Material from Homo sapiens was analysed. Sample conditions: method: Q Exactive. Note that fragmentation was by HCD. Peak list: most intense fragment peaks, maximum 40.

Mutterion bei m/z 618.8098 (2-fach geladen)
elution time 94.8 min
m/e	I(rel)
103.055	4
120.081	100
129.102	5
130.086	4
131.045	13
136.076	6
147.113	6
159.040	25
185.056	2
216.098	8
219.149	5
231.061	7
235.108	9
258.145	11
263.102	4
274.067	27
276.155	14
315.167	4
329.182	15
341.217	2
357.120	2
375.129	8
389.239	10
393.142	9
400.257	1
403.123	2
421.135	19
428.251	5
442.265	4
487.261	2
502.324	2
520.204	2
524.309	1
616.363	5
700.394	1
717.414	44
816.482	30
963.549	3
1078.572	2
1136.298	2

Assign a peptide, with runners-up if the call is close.
[Carbamyl]-DDFVTNLIEK
Reliability: high

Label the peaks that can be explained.
- 120.081: F immonium
- 717.414: y6+
- 816.482: y7+
- 274.067: b2+
- 159.040: b1+
- 421.135: b3+
- 329.182: int. TNL
- 276.155: y2+
- 131.045: a1+
- 258.145: y2-H2O+
- 389.239: y3+
- 235.108: int. DF-CO
- 393.142: a3+
- 216.098: int. TN
- 147.113: y1+
- 616.363: y5+
- 428.251: int. VTNL
- 129.102: y1-H2O+
- 130.086: y1-NH3+
- 315.167: int. VTN
- 442.265: int. TNLI
- 263.102: int. DF
- 963.549: y8+
- 502.324: y4+
- 341.217: int. NLI
- 1078.572: y9+
- 520.204: b4+
- 403.123: b3-H2O+
- 700.394: y6-NH3+

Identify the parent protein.
Sterol O-acyltransferase 1 (SOAT1, P35610), residues 74 to 83.

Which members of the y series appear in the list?
y1, y2, y3, y4, y5, y6, y7, y8 and y9.